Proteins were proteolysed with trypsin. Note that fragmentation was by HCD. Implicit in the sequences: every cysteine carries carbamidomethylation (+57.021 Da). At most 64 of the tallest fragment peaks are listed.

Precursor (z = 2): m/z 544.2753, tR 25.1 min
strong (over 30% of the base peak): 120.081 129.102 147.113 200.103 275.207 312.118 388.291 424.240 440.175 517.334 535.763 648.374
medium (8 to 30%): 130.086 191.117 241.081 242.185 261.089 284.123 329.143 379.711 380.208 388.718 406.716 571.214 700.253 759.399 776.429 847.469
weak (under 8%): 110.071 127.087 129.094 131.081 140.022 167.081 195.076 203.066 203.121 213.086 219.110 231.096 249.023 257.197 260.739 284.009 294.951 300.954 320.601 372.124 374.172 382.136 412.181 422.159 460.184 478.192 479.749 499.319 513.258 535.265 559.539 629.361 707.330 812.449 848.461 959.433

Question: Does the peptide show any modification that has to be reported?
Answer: Affirmative: cyclisation to pyroglutamate on the N-terminus.

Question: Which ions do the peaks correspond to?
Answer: 147.11 = y1, 275.21 = y2, 388.29 = y3, 517.33 = y4, 648.37 = y5, 776.43 = y6, 388.72 = y6(2+), 847.47 = y7, 424.24 = y7(2+), 241.08 = b2, 312.12 = b3, 440.18 = b4, 571.21 = b5, 700.25 = b6, 129.10 = y1-H2O, 130.09 = y1-NH3, 257.20 = y2-H2O, 499.32 = y4-H2O, 759.40 = y6-NH3, 379.71 = y6-H2O(2+), 380.21 = y6-NH3(2+), 479.75 = y8-H2O(2+), 213.09 = a2, 284.12 = a3, 412.18 = a4, 535.27 = prec-H2O(2+), 535.76 = prec-NH3(2+), 200.10 = internal AQ, 242.19 = internal LK, 261.09 = internal ME, 329.14 = internal EAQ, 374.17 = internal MEL, 460.18 = internal EAQM

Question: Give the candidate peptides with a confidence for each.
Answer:
#1 (-17.03)-QEAQMELKK, 99%